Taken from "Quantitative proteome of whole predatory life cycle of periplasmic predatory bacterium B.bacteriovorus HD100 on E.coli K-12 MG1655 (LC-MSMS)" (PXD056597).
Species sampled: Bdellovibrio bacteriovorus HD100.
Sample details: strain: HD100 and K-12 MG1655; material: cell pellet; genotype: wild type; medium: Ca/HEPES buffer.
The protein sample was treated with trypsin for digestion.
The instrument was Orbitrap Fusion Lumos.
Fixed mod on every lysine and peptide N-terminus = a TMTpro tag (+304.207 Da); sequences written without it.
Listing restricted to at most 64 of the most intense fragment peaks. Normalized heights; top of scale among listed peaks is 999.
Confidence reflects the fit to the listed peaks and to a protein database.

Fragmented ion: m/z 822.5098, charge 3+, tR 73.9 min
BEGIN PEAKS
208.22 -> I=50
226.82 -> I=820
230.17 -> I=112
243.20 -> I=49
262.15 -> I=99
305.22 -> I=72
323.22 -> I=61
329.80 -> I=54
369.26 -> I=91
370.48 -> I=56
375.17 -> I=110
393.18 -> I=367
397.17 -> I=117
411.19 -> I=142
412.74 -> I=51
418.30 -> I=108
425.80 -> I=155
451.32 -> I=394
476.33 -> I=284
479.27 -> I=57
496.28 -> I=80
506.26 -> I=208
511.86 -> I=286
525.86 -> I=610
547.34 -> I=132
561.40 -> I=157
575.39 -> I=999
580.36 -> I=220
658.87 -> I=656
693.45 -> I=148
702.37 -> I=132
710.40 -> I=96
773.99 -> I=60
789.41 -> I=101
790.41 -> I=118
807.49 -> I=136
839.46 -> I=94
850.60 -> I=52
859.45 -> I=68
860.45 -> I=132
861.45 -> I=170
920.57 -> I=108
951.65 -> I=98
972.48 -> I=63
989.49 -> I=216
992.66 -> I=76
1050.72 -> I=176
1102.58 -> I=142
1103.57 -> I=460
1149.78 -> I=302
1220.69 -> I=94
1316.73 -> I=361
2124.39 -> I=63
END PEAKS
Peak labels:
ion	m/z
y1 +K	451.32
y2 +E	580.36
y3 +L	693.45
y4 +N	807.49
y5 +I	920.57
y9	1316.73
y9^2	658.87
b1^2 +K	369.26
b2 +I	850.60
b2^2	425.80
b3 +T	951.65
b3^2	476.33
b4 +V	1050.72
b4^2	525.86
b5 +V	1149.78
b5^2	575.39
int. PPSD	397.17
intact tag	305.22
Best match: KITVVPPSDINLEK - 0.99
Modifications: only the fixed ones
Error: -0.4 ppm
Matched intensity: 49%
Cleavages seen: 10 of 13
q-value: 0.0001
Protein: FecR protein domain-containing protein (Bd3031, Q6MIW4)
Position in protein: 615-628
Taxon: Bdellovibrio bacteriovorus
Precursor neutral mass: 2464.508 Da